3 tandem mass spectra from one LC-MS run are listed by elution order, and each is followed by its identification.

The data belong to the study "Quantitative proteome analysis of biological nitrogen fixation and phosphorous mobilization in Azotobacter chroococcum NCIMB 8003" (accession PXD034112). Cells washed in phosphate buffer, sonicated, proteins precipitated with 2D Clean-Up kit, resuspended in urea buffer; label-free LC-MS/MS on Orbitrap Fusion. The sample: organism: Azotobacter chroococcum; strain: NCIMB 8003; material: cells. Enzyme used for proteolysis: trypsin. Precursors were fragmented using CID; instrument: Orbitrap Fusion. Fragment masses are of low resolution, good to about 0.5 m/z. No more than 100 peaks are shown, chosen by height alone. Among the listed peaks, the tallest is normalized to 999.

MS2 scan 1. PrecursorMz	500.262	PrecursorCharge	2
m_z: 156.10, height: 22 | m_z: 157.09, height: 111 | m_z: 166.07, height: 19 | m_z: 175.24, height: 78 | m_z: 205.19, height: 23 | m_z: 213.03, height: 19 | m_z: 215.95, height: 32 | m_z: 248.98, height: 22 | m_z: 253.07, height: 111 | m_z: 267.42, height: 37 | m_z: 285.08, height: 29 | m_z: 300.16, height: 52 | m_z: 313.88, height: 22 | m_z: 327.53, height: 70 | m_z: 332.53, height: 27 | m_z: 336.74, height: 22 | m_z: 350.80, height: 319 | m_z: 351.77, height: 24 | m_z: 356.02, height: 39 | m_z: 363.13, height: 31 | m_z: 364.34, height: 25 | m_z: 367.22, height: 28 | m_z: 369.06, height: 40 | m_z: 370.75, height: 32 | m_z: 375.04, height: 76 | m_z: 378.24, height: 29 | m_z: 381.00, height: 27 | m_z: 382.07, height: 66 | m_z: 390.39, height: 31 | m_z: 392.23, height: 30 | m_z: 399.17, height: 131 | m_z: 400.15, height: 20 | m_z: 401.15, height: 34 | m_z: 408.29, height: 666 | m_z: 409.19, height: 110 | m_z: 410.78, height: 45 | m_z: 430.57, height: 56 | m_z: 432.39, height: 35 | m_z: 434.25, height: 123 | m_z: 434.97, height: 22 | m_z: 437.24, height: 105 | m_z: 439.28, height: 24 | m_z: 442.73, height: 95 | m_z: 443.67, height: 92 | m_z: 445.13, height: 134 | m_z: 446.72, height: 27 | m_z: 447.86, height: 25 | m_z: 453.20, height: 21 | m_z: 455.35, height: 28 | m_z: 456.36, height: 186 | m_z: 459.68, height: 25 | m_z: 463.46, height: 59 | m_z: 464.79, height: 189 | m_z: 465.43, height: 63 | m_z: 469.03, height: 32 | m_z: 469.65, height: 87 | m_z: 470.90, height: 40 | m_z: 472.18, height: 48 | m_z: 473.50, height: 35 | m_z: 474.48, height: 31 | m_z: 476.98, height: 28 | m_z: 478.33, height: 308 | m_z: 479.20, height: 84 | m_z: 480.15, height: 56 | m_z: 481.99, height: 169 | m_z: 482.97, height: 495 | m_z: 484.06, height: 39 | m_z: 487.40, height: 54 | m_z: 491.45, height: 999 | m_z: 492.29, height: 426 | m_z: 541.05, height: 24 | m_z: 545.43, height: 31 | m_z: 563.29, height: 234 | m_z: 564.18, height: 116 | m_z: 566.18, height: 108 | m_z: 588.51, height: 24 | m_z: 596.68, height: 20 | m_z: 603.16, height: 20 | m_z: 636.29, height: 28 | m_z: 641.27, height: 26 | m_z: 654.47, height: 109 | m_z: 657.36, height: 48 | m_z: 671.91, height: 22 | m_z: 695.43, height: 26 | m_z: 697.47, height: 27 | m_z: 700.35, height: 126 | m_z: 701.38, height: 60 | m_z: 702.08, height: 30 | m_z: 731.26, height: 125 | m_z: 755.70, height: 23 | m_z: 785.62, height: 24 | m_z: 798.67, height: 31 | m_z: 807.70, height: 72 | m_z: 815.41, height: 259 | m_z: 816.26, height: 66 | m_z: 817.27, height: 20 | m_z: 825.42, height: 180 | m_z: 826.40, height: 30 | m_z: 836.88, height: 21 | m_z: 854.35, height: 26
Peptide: AIDHEMKR
Reliability: confident
Calculated mass: 998.4967 Da
Ion assignments: 491.45 prec-H2O²⁺; 408.29 y_6²⁺; 350.80 y_5²⁺; 815.41 y_6; 563.29 y_4; 464.79 y_7²⁺; 825.42 b_7; 399.17 y_6-H2O²⁺; 700.35 y_5; 434.25 y_3; 564.18 y_4+i; 157.09 a_2 or y_1-H2O; 566.18 b_5; 437.24 b_4; 816.26 y_6+i; 701.38 y_5+i; 300.16 b_3; 826.40 b_7+i

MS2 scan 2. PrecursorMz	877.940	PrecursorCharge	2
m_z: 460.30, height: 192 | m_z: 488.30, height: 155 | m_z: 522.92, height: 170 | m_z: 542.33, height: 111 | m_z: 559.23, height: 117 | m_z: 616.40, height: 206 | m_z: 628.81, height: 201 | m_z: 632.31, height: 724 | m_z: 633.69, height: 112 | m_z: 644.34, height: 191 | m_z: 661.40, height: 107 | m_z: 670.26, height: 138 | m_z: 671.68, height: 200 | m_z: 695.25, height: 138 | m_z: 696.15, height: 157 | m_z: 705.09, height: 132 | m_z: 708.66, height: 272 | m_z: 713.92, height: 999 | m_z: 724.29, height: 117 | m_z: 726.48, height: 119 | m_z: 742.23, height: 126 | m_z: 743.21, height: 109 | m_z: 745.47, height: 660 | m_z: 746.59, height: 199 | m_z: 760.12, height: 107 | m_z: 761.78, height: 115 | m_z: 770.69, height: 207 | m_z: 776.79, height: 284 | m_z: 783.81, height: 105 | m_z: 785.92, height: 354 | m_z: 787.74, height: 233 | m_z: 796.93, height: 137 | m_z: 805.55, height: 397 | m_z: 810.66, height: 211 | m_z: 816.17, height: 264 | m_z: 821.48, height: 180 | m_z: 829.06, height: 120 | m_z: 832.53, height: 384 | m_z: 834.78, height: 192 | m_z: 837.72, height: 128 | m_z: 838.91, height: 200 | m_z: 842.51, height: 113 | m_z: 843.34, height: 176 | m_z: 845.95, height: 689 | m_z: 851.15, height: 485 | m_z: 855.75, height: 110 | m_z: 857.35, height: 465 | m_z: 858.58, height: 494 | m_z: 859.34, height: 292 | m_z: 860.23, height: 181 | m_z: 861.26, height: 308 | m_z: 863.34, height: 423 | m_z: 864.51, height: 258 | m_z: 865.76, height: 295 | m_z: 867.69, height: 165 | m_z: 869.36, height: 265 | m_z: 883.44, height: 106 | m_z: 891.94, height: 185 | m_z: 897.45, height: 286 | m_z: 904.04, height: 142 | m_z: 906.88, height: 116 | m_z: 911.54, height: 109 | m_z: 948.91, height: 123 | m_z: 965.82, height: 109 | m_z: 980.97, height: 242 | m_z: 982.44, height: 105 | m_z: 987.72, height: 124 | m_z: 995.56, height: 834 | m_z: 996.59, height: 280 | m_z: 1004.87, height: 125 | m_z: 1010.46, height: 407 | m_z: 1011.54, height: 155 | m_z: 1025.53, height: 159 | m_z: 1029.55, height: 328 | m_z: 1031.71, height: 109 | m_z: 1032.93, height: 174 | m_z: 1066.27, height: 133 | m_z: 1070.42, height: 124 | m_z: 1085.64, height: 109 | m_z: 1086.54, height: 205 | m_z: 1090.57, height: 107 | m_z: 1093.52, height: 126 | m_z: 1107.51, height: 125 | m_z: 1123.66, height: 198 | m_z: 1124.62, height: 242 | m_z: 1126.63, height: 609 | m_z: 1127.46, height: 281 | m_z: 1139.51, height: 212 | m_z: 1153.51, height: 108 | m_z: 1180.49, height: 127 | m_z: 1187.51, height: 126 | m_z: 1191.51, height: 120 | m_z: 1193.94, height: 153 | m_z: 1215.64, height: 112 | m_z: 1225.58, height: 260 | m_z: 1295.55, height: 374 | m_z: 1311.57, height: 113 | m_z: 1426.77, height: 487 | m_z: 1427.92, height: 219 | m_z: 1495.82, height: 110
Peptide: ANQSEVMHIIGDVEGR
Reliability: confident
Calculated mass: 1753.8417 Da
Ion assignments: 995.56 y_9; 632.31 y_6; 745.47 y_7; 1126.63 y_10; 858.58 y_8; 1010.46 b_9; 1295.55 b_12; 897.45 b_8; 1127.46 y_10+i; 996.59 y_9+i; 1225.58 y_11; 746.59 y_7+i; 1123.66 b_10; 460.30 y_4; 1011.54 b_9+i; 842.51 y_15²⁺

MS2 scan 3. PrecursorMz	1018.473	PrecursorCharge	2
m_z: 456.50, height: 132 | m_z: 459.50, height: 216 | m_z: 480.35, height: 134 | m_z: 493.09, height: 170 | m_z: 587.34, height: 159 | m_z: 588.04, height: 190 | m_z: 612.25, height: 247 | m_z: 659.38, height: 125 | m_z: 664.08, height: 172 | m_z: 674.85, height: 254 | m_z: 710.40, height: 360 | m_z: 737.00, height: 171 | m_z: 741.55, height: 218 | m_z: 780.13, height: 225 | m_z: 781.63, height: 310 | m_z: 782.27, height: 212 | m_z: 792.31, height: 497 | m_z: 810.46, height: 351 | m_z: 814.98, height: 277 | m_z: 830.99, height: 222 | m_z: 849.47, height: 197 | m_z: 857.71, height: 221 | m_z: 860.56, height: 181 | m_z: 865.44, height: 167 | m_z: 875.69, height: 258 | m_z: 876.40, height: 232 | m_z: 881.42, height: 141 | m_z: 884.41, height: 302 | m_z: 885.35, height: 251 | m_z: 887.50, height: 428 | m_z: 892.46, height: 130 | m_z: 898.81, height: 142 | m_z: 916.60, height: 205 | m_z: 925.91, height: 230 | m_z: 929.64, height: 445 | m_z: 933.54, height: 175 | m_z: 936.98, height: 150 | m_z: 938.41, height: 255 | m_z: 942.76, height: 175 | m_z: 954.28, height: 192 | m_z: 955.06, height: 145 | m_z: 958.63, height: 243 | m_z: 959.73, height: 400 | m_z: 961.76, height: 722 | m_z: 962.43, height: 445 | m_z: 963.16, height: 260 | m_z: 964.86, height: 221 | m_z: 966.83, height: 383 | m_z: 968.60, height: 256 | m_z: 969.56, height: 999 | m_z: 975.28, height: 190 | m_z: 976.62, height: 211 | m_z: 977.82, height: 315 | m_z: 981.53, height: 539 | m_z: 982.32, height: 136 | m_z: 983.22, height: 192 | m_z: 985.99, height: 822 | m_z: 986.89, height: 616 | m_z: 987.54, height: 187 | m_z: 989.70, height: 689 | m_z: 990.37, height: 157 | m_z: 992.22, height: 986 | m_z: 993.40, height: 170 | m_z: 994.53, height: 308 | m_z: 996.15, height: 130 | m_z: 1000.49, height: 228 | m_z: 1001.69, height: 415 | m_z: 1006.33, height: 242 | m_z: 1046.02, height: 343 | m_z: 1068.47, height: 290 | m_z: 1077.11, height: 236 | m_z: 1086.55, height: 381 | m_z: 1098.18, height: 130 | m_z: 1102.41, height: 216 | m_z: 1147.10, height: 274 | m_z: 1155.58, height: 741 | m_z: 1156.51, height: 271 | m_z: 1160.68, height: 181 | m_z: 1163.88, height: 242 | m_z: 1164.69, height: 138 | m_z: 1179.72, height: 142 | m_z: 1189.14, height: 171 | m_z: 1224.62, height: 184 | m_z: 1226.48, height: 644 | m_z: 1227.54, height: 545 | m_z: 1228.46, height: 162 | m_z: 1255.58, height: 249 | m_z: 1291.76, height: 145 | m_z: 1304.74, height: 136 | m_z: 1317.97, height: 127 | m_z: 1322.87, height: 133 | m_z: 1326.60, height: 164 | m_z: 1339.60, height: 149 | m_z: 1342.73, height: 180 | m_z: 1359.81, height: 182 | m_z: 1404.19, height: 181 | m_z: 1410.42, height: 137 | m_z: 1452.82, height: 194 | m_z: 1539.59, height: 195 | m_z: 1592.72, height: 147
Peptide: TYGC[Carbamidomethyl]GSAIASSSLATEWM[Oxidation]K
Reliability: confident
Calculated mass: 2034.9027 Da
Ion assignments: 1155.58 y_10; 1226.48 y_11; 1227.54 y_11+i; 981.53 y_8; 792.31 b_8-H2O; 710.40 y_5; 810.46 b_8; 1068.47 y_9; 1156.51 y_10+i; 1255.58 b_13; 1326.60 b_14; 1339.60 y_12; 881.42 b_9; 480.35 y_3